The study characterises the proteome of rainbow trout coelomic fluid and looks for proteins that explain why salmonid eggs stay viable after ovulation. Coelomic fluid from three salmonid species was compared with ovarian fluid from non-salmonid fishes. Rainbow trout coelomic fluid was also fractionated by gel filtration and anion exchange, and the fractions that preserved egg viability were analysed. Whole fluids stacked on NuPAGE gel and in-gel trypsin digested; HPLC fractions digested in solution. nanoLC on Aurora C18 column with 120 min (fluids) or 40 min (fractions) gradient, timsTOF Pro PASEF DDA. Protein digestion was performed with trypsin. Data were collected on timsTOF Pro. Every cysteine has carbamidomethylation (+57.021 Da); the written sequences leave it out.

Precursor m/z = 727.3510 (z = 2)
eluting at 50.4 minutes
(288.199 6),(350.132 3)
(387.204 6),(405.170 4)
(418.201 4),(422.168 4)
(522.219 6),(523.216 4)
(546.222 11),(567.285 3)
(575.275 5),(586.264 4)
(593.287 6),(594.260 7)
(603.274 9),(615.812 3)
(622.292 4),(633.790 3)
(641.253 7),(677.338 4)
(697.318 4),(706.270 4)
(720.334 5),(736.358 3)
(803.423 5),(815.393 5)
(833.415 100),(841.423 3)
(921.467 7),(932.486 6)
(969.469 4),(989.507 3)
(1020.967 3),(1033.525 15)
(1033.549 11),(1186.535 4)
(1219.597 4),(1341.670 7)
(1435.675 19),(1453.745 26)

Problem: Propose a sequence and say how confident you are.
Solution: AYGETVPTTMDIR
Confidence: high, 99%
Other possibilities: none found

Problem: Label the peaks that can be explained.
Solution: 288.199 y2, 350.132 int(YGE), 522.219 b5, 546.222 int(PTTMD), 603.274 b6-H2O, 736.358 y6, 815.393 y7-H2O, 833.415 y7, 932.486 y8, 1033.525 y9, 1219.597 y11

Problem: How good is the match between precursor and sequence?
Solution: The theoretical value, m/z 727.3532, yields a relative error of -3.0 ppm.

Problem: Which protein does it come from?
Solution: Cystatin-B (A0A8D0ATK5, Sander lucioperca), residues 7 to 19.

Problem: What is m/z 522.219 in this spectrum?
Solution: m/z 522.219 is assigned as b5, that is, the first 5 residues (AYGET), charge 1+.

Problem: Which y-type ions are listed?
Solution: y2, y6, y7, y8, y9 and y11.